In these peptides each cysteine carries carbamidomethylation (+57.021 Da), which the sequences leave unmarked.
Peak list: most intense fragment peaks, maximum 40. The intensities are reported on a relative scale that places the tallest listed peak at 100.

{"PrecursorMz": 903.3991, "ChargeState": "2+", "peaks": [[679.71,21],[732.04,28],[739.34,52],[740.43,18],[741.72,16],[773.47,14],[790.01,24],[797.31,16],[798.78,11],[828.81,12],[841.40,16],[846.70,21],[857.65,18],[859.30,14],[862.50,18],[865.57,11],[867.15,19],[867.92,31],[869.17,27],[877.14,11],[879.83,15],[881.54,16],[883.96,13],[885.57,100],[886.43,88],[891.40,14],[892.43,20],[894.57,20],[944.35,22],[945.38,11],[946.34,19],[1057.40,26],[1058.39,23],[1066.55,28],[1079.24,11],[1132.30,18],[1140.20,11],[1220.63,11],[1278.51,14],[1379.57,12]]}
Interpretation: LNEATGYIDYDQM[+15.9949]EK (fairly high)
Mods: oxidation on M13
Formula: C77H116N18O30S
Calculated mass: 1804.7825 Da
Precursor mass error: +0.6 ppm
Share of listed intensity explained: 15%
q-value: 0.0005
Order not fixed by the main ion series: L1-N2, E3-G6, D9-K15
Annotation:
790.01  y13²⁺
862.50  b8
894.57  precursor-H2O²⁺
944.35  y7
945.38  y7 isotope
1057.40  y8
1220.63  y9

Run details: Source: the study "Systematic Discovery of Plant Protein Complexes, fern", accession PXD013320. Derived from Ceratopteris richardii. Sample details: run type: fraction series; material: frond extract; extract: native extract, size exclusion chromatography. Digestion: trypsin. Source instrument: Orbitrap Fusion. Fragment tolerance: 0.5 m/z.